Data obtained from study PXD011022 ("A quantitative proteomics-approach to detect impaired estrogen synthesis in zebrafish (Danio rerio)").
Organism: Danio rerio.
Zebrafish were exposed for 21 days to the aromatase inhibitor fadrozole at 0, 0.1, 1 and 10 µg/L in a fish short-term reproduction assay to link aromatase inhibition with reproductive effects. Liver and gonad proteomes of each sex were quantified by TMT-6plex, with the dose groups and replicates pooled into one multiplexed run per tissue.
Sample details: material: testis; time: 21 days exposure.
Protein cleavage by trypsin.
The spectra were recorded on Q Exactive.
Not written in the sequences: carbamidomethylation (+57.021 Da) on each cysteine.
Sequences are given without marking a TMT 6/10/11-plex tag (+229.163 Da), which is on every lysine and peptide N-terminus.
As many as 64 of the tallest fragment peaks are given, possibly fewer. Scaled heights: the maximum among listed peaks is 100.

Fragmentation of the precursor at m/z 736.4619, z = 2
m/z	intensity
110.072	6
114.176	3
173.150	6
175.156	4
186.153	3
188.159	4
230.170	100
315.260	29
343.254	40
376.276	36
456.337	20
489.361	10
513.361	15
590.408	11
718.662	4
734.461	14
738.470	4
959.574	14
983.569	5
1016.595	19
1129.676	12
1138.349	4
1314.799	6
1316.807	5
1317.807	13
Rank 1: ILGPQGSTIK
Probability: 99%
Modifications: only the fixed ones
Share of listed intensity explained: 85%
Bonds covered: 7 of 9
Organism: Danio rerio
Stretches of unproven order: P4-Q5, G6-S7
Peak identities: 230.17 tag ion; 315.26 a1; 343.25 b1; 376.28 y1; 456.34 b2; 489.36 y2; 513.36 b3; 590.41 y3; 734.46 y5; 738.47 b5; 959.57 y7; 983.57 b8; 1016.60 y8; 1129.68 y9